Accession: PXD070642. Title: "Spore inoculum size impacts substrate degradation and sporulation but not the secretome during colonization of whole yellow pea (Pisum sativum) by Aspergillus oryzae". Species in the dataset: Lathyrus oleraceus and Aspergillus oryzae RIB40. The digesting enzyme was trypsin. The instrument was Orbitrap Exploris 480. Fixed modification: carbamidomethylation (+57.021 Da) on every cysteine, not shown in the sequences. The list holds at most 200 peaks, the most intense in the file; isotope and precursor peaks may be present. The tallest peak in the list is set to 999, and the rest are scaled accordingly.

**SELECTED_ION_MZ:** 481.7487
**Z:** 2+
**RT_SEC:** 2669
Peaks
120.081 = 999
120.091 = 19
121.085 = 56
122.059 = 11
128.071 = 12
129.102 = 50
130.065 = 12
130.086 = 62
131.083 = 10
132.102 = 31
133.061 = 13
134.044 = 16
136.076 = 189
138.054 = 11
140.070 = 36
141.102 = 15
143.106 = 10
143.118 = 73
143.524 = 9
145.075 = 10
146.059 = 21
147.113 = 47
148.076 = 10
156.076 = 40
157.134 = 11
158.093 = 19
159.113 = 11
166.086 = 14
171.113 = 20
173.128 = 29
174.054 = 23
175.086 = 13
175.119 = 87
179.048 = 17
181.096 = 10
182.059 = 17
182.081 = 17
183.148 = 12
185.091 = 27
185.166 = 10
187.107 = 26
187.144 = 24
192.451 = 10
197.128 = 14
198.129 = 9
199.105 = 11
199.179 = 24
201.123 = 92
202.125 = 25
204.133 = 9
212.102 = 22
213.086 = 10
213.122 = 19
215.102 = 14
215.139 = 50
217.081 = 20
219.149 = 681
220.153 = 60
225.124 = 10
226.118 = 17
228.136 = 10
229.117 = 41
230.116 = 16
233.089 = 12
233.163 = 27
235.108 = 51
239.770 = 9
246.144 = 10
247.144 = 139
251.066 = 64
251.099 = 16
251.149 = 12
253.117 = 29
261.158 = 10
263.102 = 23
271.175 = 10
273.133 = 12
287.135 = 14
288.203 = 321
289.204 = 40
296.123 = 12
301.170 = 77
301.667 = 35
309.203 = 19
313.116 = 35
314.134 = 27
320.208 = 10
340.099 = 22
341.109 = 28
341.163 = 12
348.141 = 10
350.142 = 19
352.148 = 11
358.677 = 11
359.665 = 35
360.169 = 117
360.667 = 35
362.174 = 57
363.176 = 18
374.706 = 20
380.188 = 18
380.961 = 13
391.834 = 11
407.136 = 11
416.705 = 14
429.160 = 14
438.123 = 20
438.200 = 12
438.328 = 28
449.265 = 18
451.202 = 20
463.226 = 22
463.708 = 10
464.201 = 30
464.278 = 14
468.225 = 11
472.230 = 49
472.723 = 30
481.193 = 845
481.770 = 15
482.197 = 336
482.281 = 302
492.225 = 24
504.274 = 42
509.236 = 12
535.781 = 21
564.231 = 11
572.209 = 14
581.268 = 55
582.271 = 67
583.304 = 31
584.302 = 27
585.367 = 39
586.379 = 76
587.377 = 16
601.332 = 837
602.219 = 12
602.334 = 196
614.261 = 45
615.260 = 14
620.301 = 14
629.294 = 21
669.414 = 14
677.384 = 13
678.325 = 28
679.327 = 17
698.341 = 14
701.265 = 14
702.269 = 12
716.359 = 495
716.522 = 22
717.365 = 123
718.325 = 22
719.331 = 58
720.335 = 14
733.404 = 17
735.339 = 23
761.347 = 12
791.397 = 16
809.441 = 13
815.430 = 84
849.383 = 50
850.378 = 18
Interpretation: FVDPTDLR (confident)
Modified residues: none
Chemical formula: C43H67N11O14
Precursor error: -4.2 ppm
Cleavages seen: 6 of 7
Protein's organism: Aspergillus oryzae
Neutral mass: 961.483 Da
Ions assigned: imm F = 120.081, y(5) = 601.332, a(2) = 219.149, y(6) = 716.359, y(2) = 288.203, y(5) 13C = 602.334, b(2) = 247.144, y(6) 13C = 717.365, int(DL-CO) = 201.123, y(1) = 175.119, y(7) = 815.430, y(5) 2+ = 301.170, a(2) 13C = 220.153, b(3) = 362.174, imm F 13C = 121.085, y(4) = 504.274, int(DL) = 229.117, y(2) 13C = 289.204, int(DP-CO) = 185.091, int(DPT) = 314.134, int(VD-CO) = 187.107, int(DL-CO) 13C = 202.125, int(TD) = 217.081, y(1)-NH3 = 158.093, b(3) 13C = 363.176, int(DPTD) = 429.160, int(VD) = 215.102, y(6)-H2O = 698.341, int(DPT-H2O) = 296.123, y(6) 2+ = 358.677, y(2)-NH3 = 271.175, int(DP) = 213.086